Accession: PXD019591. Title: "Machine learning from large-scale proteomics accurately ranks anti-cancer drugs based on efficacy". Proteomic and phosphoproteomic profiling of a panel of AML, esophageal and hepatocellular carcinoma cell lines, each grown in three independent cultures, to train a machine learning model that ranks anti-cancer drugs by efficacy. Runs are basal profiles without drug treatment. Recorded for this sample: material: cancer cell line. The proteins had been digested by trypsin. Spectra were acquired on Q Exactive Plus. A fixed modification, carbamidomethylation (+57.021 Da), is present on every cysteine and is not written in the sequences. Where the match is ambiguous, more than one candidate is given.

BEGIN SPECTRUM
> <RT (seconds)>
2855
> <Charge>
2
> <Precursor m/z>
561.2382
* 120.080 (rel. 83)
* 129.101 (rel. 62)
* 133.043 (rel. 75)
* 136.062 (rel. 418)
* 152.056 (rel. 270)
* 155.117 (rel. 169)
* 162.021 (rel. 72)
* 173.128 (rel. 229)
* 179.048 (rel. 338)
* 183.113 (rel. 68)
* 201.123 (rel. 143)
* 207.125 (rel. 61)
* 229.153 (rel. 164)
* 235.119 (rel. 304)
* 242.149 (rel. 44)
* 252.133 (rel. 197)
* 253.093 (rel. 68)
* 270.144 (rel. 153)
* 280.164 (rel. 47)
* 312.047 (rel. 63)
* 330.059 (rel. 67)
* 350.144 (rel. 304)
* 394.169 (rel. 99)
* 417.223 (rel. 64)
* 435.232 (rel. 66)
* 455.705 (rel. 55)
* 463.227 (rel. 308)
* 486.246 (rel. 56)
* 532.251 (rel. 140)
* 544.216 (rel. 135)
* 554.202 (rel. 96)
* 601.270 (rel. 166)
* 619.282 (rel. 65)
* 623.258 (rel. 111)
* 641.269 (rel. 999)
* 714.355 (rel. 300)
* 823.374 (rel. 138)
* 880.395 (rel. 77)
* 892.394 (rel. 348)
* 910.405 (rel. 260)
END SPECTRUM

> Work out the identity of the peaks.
{"179.05": "y1", "544.22": "y4", "641.27": "y5", "201.12": "b2", "623.26": "y5-H2O", "823.37": "y7-H3PO4", "910.41": "y8-H3PO4", "455.71": "y8-H3PO4²⁺", "183.11": "b2-H2O", "270.14": "b3-H3PO4", "173.13": "a2", "350.14": "int. PHD", "463.23": "int. IPHD", "133.04": "imm. C(cam)"}

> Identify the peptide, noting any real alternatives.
{"ISS[+79.9663]IPHDLC": "probable, 95%"}

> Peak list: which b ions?
b2.

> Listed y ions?
y1, y4 and y5.

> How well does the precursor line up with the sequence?
The calculated value is m/z 561.2385, and the resulting error is -0.5 ppm.

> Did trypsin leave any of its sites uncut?
It has none.